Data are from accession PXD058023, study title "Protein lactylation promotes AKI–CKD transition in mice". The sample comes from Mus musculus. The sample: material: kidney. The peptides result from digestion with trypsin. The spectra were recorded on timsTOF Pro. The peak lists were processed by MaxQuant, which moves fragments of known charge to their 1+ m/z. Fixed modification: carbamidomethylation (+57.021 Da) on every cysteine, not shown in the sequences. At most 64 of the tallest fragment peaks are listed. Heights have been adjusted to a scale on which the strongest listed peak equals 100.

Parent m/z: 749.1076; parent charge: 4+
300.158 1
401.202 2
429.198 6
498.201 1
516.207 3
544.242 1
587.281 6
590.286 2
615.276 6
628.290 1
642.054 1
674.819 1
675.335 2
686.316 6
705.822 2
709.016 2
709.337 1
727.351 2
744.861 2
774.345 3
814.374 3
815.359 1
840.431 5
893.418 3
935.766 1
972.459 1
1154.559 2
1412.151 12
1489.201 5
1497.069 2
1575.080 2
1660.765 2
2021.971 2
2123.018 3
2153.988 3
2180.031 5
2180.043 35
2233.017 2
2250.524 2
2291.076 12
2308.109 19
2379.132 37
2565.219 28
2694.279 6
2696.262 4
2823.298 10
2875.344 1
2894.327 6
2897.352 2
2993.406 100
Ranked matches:
* VAEEWAQGTFK(hib)LHPNDEDIHTANER (prob. 0.85)
Molecular formula: C130H193N37O45
Precursor mass error: +2.1 ppm
Explained intensity: 81%
Cleavages seen: 15 of 24
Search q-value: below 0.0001
Protein match: Argininosuccinate lyase (Asl, Q91YI0)
Residues: 70-94
Organism: Mus musculus
Measured neutral mass: 2992.401 Da
Residues whose order the peaks leave open: F10-K11, P14-D18, T21-R25
Interpreted peaks:
300.158 1 b3
401.202 2 a4
429.198 6 b4
498.201 1 none
516.207 3 internal-AEEW
544.242 1 none
587.281 6 a5
590.286 2 y5
615.276 6 b5
628.290 1 none
642.054 1 none
674.819 1 none
675.335 2 none
686.316 6 b6
705.822 2 y12^2+
709.016 2 none
709.337 1 y6-H2O
727.351 2 y6
744.861 2 p-NH3^4+
774.345 3 y13^2+
814.374 3 b7
815.359 1 none
840.431 5 y7
893.418 3 none
935.766 1 none
972.459 1 b9
1154.559 2 y19^2+
1412.151 12 y23^2+
1489.201 5 none
1497.069 2 none
1575.080 2 none
1660.765 2 y14
2021.971 2 y16
2123.018 3 y17
2153.988 3 b18
2180.031 5 y18
2180.043 35 none
2233.017 2 none
2250.524 2 none
2291.076 12 y19-NH3
2308.109 19 y19
2379.132 37 y20
2565.219 28 y21
2694.279 6 y22
2696.262 4 none
2823.298 10 y23
2875.344 1 none
2894.327 6 y24
2897.352 2 none
2993.406 100 p